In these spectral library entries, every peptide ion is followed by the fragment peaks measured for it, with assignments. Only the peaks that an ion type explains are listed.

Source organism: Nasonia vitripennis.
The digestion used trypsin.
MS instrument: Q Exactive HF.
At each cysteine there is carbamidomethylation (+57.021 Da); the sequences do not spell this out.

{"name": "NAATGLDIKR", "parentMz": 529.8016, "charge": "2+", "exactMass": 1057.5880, "ms2": [[84.081, 4307, "K-NH3 immonium"], [86.097, 8110, "L/I immonium"], [87.056, 1881, "a1+"], [88.040, 2878, "D immonium"], [158.092, 8345, "a2+"], [175.120, 6543, "y1+"], [186.087, 10000, "b2+"], [240.099, 1431, "b3-NH3+"], [257.124, 3909, "b3+"], [303.213, 2495, "y2+"], [401.741, 2159, "y7++"], [437.261, 2339, "y8++"], [701.430, 5327, "y6+"], [802.477, 7886, "y7+"], [873.515, 6147, "y8+"]]}
Probability correct: 99%